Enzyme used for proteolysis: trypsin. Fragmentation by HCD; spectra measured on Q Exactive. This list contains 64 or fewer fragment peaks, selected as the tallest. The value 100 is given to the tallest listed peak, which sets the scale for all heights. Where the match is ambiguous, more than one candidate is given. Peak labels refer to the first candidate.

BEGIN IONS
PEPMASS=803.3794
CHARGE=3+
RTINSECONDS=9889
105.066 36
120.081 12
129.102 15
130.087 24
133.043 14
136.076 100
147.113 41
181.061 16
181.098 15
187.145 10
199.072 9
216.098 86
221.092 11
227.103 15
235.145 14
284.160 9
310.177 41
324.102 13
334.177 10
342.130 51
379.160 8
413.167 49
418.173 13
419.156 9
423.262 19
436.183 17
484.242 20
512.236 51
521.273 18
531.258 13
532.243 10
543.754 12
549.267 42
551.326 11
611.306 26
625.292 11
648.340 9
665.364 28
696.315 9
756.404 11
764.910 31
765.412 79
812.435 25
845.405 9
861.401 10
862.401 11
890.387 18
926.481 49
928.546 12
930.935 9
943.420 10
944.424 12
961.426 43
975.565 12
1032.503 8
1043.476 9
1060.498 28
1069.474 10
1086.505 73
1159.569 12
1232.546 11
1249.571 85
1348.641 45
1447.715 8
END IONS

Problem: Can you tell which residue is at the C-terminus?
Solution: It is lysine (K).

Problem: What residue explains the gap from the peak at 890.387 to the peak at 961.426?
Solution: A difference of 71.039 is observed; it matches alanine (A), residue mass 71.037.

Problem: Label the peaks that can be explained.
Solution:
y1+ +K	147.113
y2+ +Y	310.177
y3+ +L	423.262
y4+ +Q	551.326
y5+ +N	665.364
y6+ +F	812.435
y7+ +N	926.481
y8+ +C(+57.02)	1086.505
y8++	543.754
y9+ +Y	1249.571
y9++	625.292
y10+ +V	1348.641
y11+ +V	1447.715
b2+ +SQ	216.098
b3+ +Y	379.160
b4+ +G	436.183
b5+ +L	549.267
b8+ +PED	890.387
b9+ +A	961.426
b10+ +V	1060.498
b11+ +V	1159.569
y1-H2O+	129.102
y1-NH3+	130.087
y5-NH3+	648.340
y8-NH3+	1069.474
y9-NH3+	1232.546
b2-NH3+	199.072
b4-H2O+	418.173
b4-NH3+	419.156
b5-H2O+	531.258
b5-NH3+	532.243
b9-H2O+	943.420
b10-NH3+	1043.476
a5+	521.273
a8+	862.401
a10+	1032.503
YG internal	221.092
PE internal	227.103
YC(+57.02) internal	324.102
YGL internal	334.177
PED internal	342.130
PEDA internal	413.167
PEDAV internal	512.236
PEDAVV internal	611.306
immonium F	120.081
immonium C(cam)	133.043
immonium Y	136.076
b9-H2O+ isotope	944.424

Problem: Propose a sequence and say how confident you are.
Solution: SQYGLPEDAVVYC(+57.02)NFNQLYK (high, 99%)

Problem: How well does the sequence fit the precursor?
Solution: Calc. m/z 803.3791, error +0.4 ppm.

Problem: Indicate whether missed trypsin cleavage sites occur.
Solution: None present.

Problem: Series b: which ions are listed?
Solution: b2, b3, b4, b5, b8, b9, b10 and b11.

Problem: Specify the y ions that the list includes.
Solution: y1, y2, y3, y4, y5, y6, y7, y8, y9, y10 and y11.